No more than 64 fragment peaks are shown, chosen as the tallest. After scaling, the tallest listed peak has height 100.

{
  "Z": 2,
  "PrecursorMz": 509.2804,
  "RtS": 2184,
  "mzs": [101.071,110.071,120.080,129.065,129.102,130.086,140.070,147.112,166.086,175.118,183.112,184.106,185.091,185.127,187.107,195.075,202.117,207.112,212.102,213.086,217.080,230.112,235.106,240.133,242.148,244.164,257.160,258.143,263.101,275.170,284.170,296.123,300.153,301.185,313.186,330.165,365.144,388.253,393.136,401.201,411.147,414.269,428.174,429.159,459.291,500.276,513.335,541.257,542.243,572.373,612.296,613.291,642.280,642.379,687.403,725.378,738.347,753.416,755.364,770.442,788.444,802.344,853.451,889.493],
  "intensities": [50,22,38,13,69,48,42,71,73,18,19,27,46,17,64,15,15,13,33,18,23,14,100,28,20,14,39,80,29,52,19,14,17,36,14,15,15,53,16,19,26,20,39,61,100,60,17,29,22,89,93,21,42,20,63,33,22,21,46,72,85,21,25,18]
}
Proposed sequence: QTTDLALQK
Probability: 99%
Intensity explained: 60%
Backbone bonds with an ion: 8 of 8
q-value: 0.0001
Peaks accounted for:
- y4, 459.291
- b6-H2O, 612.296
- y5, 572.373
- y7, 788.444
- y2-NH3, 258.143
- y7-H2O, 770.442
- y1, 147.112
- y1-H2O, 129.102
- y6, 687.403
- b4-NH3, 429.159
- parent-H2O 2+, 500.276
- y3, 388.253
- y2, 275.170
- a1, 101.071
- y1-NH3, 130.086
- y2-H2O, 257.160
- b4-H2O, 428.174
- b7-H2O, 725.378
- b2-H2O, 212.102
- b5-H2O, 541.257
- TD internal, 217.080
- b5-NH3, 542.243
- LQ internal, 242.148
- TDLA internal, 401.201
- y8, 889.493
- b2-NH3, 213.086
- LA internal, 185.127
- DLA internal, 300.153
- TDL internal, 330.165
- a2, 202.117
- b2, 230.112
- ALQ internal, 313.186

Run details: The sample derives from Vibrio cholerae O1 biovar El Tor str. N16961. Proteins were cut into peptides with trypsin. Spectra from Q Exactive Plus, fragmentation method HCD.